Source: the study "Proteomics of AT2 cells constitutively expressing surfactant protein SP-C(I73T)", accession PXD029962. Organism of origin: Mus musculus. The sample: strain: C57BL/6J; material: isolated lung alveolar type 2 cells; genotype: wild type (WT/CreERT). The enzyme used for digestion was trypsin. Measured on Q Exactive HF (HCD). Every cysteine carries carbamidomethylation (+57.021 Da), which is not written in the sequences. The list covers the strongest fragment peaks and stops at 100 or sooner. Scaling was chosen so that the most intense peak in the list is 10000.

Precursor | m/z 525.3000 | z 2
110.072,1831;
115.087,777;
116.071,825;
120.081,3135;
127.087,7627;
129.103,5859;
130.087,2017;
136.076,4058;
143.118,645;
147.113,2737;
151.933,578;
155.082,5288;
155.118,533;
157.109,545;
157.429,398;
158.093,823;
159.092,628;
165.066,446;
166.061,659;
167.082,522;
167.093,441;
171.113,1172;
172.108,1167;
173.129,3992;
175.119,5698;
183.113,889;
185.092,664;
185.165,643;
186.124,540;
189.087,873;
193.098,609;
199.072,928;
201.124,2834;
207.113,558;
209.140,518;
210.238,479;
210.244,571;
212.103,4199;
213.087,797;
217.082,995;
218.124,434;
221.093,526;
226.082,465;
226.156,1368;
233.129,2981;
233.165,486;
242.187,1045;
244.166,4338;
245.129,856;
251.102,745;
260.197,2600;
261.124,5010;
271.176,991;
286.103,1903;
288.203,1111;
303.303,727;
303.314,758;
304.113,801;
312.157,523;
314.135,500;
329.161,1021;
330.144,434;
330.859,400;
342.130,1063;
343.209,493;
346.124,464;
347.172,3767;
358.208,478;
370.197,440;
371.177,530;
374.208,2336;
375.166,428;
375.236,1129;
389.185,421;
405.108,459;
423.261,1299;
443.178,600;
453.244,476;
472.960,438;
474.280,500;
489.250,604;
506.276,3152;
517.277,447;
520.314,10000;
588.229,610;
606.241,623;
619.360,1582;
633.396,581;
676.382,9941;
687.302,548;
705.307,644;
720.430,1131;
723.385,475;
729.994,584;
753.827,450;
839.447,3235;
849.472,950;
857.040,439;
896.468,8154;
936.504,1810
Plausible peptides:
1) ISESIPYLK - 99%
Modified residues: none; Elemental formula: C49H80N10O15; Monoisotopic mass: 1048.5805 Da; Error: +4.7 ppm; Intensity explained: 30%; Backbone bonds with an ion: 8 of 8; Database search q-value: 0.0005; From protein: Aspartyl/asparaginyl beta-hydroxylase (Asph, Q8BSY0); Species: Mus musculus
Fragment assignments:
129.103,y1-H2O
130.087,y1-NH3
136.076,Y immonium
147.113,y1
173.129,a2
183.113,b2-H2O
201.124,b2
242.187,y2-H2O
260.197,y2
286.103,int SES-H2O
304.113,int SES
312.157,b3-H2O
374.208,int IPY
423.261,y3
520.314,y4
633.396,y5
720.430,y6
849.472,y7
936.504,y8
Probably mixed in: GPGYGIMSIR, 2+, precursor 525.78. Ions: b2 155.082, y1 175.119, b3 212.103, y2 288.203, b4 375.166, y3 375.236, y4 506.276, y5 619.360, y6 676.382, y7 839.447, y8 896.468